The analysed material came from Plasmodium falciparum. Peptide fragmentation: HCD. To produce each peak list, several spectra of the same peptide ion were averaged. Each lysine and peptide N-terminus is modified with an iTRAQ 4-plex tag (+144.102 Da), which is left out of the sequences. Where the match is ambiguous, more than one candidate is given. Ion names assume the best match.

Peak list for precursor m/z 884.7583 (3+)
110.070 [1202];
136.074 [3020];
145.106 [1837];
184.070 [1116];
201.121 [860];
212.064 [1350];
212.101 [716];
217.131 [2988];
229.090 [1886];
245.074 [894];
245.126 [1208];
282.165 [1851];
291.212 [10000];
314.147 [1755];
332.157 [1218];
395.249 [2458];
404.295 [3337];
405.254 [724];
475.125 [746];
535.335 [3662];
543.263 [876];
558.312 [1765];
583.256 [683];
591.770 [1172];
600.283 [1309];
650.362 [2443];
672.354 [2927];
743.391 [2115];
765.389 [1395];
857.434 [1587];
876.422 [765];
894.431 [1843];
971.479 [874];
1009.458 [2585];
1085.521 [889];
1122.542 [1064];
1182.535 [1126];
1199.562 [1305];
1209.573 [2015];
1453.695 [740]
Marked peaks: immonium H 110.070 | immonium Y 136.074 | intact tag 145.106 | int SL 201.121 | int NP 212.101 | int PF-28 217.131 | int NN 229.090 | int DE 245.074 | int PF 245.126 | b1 282.165 | y1 291.212 | int PFS-18 314.147 | int PFS 332.157 | b2 395.249 | y2 404.295 | int DEDD 475.125 | y3 535.335 | b8(2+) 543.263 | b3 558.312 | b9-17(2+) 591.770 | b9(2+) 600.283 | y4 650.362 | b4 672.354 | b5 743.391 | y5 765.389 | b6 857.434 | y6-18 876.422 | y6 894.431 | b7 971.479 | y7 1009.458 | b8 1085.521 | y8 1122.542 | b9-17 1182.535 | b9 1199.562 | y9 1209.573 | y11 1453.695
Potential peptides:
  HLYNANNNNPFSLDEDDMIK	high, 99%
PTMs: only the fixed ones | Formula: C109[13C]6H174N30[15N]2O38S | Matched intensity: 95% | Bond coverage: 18 of 19 | Order not shown by the fragments: P10-F11